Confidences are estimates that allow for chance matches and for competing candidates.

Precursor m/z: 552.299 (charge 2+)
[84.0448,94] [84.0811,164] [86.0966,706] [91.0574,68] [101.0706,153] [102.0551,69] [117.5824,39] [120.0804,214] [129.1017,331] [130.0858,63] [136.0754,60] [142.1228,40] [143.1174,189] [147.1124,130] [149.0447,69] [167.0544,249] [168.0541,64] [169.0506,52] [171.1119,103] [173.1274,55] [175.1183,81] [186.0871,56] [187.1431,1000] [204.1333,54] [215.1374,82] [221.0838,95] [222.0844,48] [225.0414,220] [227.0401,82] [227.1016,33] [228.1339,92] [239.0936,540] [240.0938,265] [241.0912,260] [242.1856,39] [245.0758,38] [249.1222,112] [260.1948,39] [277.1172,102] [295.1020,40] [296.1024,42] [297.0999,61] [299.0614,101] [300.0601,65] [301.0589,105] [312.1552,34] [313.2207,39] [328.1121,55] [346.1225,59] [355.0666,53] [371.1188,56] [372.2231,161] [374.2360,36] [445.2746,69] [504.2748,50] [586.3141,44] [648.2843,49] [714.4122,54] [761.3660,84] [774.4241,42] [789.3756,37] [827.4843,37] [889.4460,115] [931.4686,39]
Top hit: TIDETVANLK
Estimated confidence: 0.99
Modifications: none
Molecular formula: C47H82N12O18
Cleavages seen: 6 of 9
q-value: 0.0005
Protein: HicB-like antitoxin of toxin-antitoxin system domain-containing protein (NITMOv2_4787, A0A0K2GJM5)
Residues: 35-44
Order not shown by the fragments: T1-I2, E4-V6
Fragment matches:
ion	m/z
imm E-H2O	84.0448
imm K-NH3	84.0811
imm L/I	86.0966
imm E	102.0551
y1-H2O+	129.1017
y1-NH3+	130.0858
y1+	147.1124
a2+	187.1431
b2+	215.1374
y2-H2O+	242.1856
y2+	260.1948
b3-H2O+	312.1552
internal DET-H2O	328.1121
internal DET	346.1225
y3+	374.2360
y4+	445.2746
y7+	774.4241
y8+	889.4460

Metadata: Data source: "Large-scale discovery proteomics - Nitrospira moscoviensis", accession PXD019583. Sample from Nitrospira moscoviensis. Sample details: run type: fraction series; strain: M-1; genome: NZ_CP011801.1; material: cells; medium: NOB mineral salts medium with nitrite; setting: membrane bioreactor, steady state; extract: soluble protein fraction, high pH reversed-phase fractionated; fraction: high pH fraction 2. Peptides were generated by digestion with trypsin. MS/MS acquired on Q Exactive.